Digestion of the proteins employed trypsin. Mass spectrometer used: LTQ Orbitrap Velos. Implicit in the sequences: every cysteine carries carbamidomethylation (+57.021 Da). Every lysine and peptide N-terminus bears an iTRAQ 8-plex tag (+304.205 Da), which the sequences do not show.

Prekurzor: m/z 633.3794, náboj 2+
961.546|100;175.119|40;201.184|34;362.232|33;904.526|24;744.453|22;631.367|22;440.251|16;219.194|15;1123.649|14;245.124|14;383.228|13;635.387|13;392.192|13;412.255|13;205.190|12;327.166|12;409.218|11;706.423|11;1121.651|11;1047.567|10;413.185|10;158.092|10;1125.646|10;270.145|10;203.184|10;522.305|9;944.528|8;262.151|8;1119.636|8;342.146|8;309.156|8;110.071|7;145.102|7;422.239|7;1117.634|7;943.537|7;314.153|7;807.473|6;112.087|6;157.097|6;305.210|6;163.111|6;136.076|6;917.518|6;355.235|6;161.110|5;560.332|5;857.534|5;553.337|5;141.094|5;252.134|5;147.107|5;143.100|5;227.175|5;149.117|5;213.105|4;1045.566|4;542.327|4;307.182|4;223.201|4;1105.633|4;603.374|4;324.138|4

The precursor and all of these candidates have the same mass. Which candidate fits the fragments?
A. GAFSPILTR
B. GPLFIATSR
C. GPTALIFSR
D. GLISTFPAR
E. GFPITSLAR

Choice C (GPTALIFSR). Matches (b and y ions) = 3 for A, 5 for B, 13 for C, 3 for D and 3 for E.

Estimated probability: 0.99
Annotated peaks: {"y(1) +R": 175.119, "y(2) +S": 262.151, "y(3) +F": 409.218, "y(4) +I": 522.305, "y(5) +L": 635.387, "y(6) +A": 706.423, "y(7) +T": 807.473, "y(8) +P": 904.526, "b(1) +G": 362.232, "b(3) +PT": 560.332, "b(4) +A": 631.367, "b(5) +L": 744.453, "b(6) +I": 857.534, "y(1)-NH3": 158.092, "y(2)-NH3": 245.124, "y(3)-NH3": 392.192, "b(3)-H2O": 542.327, "a(4)": 603.374, "int(PTA-H2O)": 252.134, "int(PTA)": 270.145, "int(PTAL)": 383.228, "immonium R-NH3": 112.087, "intact tag": 305.210}